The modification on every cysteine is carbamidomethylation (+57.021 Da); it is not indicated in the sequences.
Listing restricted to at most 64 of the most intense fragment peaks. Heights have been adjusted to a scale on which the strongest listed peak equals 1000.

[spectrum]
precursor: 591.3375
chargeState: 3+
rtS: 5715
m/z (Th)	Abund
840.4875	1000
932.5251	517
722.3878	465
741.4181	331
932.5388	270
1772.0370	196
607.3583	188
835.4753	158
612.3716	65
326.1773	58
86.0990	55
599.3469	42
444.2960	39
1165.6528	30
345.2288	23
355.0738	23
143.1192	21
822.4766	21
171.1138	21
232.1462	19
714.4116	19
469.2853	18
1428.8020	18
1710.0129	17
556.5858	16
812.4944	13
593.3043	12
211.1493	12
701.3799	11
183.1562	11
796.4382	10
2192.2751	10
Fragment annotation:
  345.23 y3
  444.30 y4
  607.36 y5
  722.39 y6
  835.48 y7
  932.53 y8
  822.48 y14^2
  612.37 b6
  741.42 b7
  840.49 b8
  1165.65 b11
  812.49 a8
  143.12 int GI-28
  171.11 int GI
  86.10 L/I immonium
Matches:
1) AGIKELEVPLDYVLGR | weak, 50%
2) AGLKELEVPLDYVLGR | weak, 50%
Leucine and isoleucine cannot be told apart here.
Neutral mass: 1770.991 Da

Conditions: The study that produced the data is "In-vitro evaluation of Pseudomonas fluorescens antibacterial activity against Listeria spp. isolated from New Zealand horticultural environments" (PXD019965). The origin of the sample is Pseudomonas fluorescens. Sample details: material: cells; medium: BHI broth; time: 24 h growth; extract: whole-cell lysate, tryptic digest. Enzyme: trypsin. The mass spectrometer used for acquisition was TripleTOF 6600.